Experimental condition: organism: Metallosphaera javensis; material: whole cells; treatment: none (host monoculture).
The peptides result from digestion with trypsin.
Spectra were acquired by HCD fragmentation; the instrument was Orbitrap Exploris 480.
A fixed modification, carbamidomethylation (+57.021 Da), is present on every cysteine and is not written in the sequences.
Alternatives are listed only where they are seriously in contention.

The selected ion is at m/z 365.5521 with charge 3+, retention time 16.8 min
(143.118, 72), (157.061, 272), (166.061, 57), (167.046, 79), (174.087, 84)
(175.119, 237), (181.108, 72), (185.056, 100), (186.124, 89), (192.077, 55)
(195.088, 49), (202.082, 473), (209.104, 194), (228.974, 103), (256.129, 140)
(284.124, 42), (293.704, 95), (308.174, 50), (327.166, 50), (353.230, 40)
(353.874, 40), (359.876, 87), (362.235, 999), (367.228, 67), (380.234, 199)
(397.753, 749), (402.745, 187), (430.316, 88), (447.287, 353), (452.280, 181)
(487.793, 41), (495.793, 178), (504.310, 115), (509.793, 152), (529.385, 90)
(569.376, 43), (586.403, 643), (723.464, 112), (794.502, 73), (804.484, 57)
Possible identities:
  SNVAHGVIK(me)R, 0.90
PTMs: methylation on K9 | Theoretical neutral mass: 1093.6356 Da | Explained intensity: 72% | Bonds covered: 8 of 9 | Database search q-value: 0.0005 | Order not fixed by the main ion series: I8-K9
Fragment matches:
  174.087 a2
  175.119 y1
  181.108 internal AH-CO
  185.056 b2-NH3
  195.088 internal HG
  202.082 b2
  209.104 internal AH
  284.124 b3-NH3
  293.704 y5++
  308.174 internal VAH
  359.876 precursor-NH3+++
  362.235 y6++
  397.753 y7++
  430.316 y3
  447.287 y8++
  495.793 y9-NH3++
  504.310 y9++
  529.385 y4
  569.376 y5-NH3
  586.403 y5
  723.464 y6
  794.502 y7